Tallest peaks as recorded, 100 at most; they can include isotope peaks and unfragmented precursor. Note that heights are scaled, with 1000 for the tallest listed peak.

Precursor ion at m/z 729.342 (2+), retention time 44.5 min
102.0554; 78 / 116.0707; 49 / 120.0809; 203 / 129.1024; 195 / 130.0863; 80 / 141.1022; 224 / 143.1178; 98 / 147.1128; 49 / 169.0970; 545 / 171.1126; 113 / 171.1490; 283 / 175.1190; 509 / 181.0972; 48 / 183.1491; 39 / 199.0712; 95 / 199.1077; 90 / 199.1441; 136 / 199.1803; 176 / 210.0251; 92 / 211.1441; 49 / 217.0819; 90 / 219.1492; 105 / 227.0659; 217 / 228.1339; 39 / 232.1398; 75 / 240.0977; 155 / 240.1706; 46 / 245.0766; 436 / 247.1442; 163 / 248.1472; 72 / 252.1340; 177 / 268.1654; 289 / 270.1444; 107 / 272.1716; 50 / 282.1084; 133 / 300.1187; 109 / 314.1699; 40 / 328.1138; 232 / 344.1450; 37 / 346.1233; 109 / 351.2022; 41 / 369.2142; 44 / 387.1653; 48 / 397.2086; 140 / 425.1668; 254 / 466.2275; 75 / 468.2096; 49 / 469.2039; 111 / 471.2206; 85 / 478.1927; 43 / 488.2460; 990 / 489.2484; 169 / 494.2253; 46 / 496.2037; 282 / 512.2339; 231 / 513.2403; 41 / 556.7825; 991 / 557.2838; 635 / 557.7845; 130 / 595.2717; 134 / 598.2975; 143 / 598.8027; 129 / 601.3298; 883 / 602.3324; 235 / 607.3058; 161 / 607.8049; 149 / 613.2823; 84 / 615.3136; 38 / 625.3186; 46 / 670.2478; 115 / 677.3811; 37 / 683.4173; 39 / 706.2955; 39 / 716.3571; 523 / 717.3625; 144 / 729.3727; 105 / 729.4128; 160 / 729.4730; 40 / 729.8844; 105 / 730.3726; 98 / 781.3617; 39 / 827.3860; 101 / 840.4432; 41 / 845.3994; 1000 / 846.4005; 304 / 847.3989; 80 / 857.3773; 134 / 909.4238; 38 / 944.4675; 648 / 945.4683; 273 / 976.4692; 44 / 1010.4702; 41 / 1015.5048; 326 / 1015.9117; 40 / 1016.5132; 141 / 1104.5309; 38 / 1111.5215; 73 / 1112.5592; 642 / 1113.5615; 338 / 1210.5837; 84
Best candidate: EDTPAVEDLPTDR (99%)
Modifications: none | Theoretical neutral mass: 1456.6682 Da | Explained intensity: 77% | Bond coverage: 9 of 12 | From protein: Reticulon-like protein (PLOB_00039084, A0ABN8P7Y9) | Precursor neutral mass: 1456.669 Da
Explained peaks:
175.1190,y1
488.2460,y4
601.3298,y5
716.3571,y6
845.3994,y7
944.4675,y8
1015.5048,y9
1112.5592,y10
556.7825,y10 2+
607.3058,y11 2+
245.0766,b2
346.1233,b3
613.2823,b6
471.2206,y4-NH3
827.3860,y7-H2O
598.2975,y11-H2O 2+
227.0659,b2-H2O
328.1138,b3-H2O
425.1668,b4-H2O
496.2037,b5-H2O
595.2717,b6-H2O
102.0554,a1
217.0819,a2
141.1022,PA-CO internal
143.1178,AV-CO internal
169.0970,PA internal
171.1126,AV internal
181.0972,TP-H2O internal
183.1491,LP-CO internal
199.1077,TP internal
211.1441,LP internal
252.1340,TPA-H2O internal
268.1654,PAV internal
270.1444,TPA internal
344.1450,VED internal
369.2142,TPAV internal
397.2086,PAVE internal
512.2339,PAVED internal
625.3186,PAVEDL internal
489.2484,y4 13C
513.2403,PAVED internal 13C
557.2838,y10 2+ 13C
557.7845,y10 2+ 13C2
598.8027,y11-H2O 2+ 13C
602.3324,y5 13C
607.8049,y11 2+ 13C
717.3625,y6 13C
846.4005,y7 13C
847.3989,y7 13C2
945.4683,y8 13C
1016.5132,y9 13C
1113.5615,y10 13C

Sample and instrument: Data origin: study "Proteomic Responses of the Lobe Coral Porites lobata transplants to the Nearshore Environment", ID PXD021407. Organism(s): Porites lobata. Experimental condition: material: coral fragment; extract: host S9 post-mitochondrial protein fraction, tryptic digest. The enzyme used for digestion was trypsin. Fragment spectra were generated by HCD and measured on Q Exactive.